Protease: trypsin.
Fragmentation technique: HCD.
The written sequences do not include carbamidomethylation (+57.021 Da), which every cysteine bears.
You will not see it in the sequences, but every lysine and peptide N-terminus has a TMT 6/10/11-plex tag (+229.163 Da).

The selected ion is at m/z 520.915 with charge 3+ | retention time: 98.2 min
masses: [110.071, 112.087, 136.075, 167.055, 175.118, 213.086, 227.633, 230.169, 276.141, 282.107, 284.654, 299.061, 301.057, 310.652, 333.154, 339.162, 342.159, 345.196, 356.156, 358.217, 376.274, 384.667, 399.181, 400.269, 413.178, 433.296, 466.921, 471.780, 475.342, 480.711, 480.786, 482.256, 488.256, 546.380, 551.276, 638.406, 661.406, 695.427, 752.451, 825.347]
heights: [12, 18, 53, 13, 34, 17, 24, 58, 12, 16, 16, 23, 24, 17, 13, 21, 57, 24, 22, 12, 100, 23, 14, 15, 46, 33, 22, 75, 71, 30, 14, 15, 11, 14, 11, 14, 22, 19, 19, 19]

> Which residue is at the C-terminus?
Lysine [K].

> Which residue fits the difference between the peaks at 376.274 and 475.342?
Observed 99.068, residue mass 99.068, matched to valine (V).

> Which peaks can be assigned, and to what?
y1 +K at 376.274 | y2 +V at 475.342 | y3 +Y at 638.406 | y4 +G at 695.427 | y5 +G at 752.451 | b1 +D at 345.196 | b2 +H at 482.256 | b3-H3PO4 at 551.276 | b3-H3PO4++ at 276.141 | b4-H3PO4++ at 356.156 | b5-H3PO4++ at 384.667 | b6-H3PO4 at 825.347 | b6-H3PO4++ at 413.178 | prec-H3PO4+++ at 488.256 | H immonium at 110.071 | Y immonium at 136.075 | whole tag at 230.169

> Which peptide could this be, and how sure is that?
DHS[+79.9663]CGGYVK
How sure: 99%

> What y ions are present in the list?
y1, y2, y3, y4 and y5.

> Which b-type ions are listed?
b1 and b2.